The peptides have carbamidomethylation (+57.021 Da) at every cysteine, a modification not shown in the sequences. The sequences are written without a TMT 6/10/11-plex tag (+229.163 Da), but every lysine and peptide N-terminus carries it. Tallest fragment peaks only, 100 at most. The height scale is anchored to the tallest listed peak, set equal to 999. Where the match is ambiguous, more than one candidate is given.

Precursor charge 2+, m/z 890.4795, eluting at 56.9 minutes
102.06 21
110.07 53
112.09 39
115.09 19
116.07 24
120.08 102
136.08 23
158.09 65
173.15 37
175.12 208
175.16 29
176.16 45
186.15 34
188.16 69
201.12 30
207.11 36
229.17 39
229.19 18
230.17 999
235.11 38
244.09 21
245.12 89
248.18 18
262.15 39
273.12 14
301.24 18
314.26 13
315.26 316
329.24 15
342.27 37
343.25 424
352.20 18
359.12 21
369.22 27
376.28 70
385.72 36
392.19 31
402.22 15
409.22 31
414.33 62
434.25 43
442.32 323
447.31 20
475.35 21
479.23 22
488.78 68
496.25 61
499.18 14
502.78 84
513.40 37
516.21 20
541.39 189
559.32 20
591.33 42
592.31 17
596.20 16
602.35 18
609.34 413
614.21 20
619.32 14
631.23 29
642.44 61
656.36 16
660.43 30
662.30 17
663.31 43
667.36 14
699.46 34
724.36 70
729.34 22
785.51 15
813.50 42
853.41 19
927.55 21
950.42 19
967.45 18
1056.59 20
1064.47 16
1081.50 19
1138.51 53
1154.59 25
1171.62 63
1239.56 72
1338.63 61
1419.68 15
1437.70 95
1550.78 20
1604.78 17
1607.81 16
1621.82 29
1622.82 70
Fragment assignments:
* 175.12 = y1
* 262.15 = y2
* 409.22 = y3
* 496.25 = y4
* 609.34 = y5
* 724.36 = y6
* 853.41 = y7
* 967.45 = y8
* 1081.50 = y9
* 1138.51 = y10
* 1239.56 = y11
* 1338.63 = y12
* 1437.70 = y13
* 343.25 = b1
* 442.32 = b2
* 541.39 = b3
* 642.44 = b4
* 699.46 = b5
* 813.50 = b6
* 927.55 = b7
* 1056.59 = b8
* 1171.62 = b9
* 158.09 = y1-NH3
* 245.12 = y2-NH3
* 392.19 = y3-NH3
* 479.23 = y4-NH3
* 591.33 = y5-H2O
* 592.31 = y5-NH3
* 950.42 = y8-NH3
* 1064.47 = y9-NH3
* 1419.68 = y13-H2O
* 1154.59 = b9-NH3
* 315.26 = a1
* 414.33 = a2
* 513.40 = a3
* 785.51 = a6
* 201.12 = internal VT
* 207.11 = internal SF-CO
* 235.11 = internal SF
* 244.09 = internal NE
* 273.12 = internal TGN
* 359.12 = internal NED
* 102.06 = immonium E
* 112.09 = immonium R-NH3
* 120.08 = immonium F
* 230.17 = cleaved tag
Putative peptide: IVVTGNNEDISFSR
Estimated confidence: 99%
Modifications: only the fixed ones; Formula: C74[13C]4H127N20[15N]O26; Matched intensity: 77%; Protein match: Mitochondrial fission factor (Mff, Q6PCP5); Position in protein: 57-70; Organism: Mus musculus; Measured neutral mass: 1778.944 Da; Stretches of unproven order: none

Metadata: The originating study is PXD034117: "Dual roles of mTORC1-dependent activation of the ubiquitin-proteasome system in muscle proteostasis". This sample is of Mus musculus origin. Protein digestion was performed with trypsin. Data were collected on Q Exactive HF.